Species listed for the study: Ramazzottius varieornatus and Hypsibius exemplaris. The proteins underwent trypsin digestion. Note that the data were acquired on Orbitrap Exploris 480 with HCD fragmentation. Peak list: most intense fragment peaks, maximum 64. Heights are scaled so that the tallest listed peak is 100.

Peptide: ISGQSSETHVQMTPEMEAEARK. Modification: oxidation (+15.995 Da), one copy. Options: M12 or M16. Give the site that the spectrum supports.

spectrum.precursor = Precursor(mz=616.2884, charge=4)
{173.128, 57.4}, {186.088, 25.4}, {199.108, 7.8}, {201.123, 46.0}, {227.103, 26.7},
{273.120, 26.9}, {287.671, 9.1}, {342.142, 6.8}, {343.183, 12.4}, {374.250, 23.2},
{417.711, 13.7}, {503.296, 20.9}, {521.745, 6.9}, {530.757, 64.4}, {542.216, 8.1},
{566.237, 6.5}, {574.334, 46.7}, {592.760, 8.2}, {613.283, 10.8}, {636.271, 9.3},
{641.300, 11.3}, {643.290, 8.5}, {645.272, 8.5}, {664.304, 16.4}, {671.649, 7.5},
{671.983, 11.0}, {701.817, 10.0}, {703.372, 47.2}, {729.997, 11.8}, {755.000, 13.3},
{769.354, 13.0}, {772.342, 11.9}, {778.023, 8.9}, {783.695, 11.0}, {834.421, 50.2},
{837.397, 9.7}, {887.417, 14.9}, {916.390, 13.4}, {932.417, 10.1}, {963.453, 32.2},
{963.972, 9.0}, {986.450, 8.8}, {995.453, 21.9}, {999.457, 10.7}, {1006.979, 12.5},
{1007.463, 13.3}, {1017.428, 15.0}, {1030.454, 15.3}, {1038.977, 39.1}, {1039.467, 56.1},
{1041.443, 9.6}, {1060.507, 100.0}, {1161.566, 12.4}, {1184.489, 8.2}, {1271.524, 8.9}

The site is M12, and the peptide is written ISGQSSETHVQM[+15.9949]TPEMEAEARK. Fits M12, not M16: y9^2+ at 530.757, y7 at 834.421 and y9 at 1060.507.

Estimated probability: 99%
Interpreted peaks: 1060.507: y9, 530.757: y9^2+, 173.128: a2, 834.421: y7, 703.372: y6, 574.334: y5, 201.123: b2, 1038.977: y18^2+, 963.453: y8, 273.120: SGQ internal, 227.103: PE internal, 186.088: GQ internal, 374.250: y3, 995.453: y17^2+, 503.296: y4, 1030.454: y18-NH3^2+, 887.417: y15^2+, 417.711: y7^2+, 1161.566: y10, 343.183: y6-H2O^2+, 772.342: b8-H2O, 783.695: y21^3+, 701.817: b13^2+, 287.671: y5^2+, 986.450: y17-H2O^2+, 199.108: TP internal, 521.745: y9-H2O^2+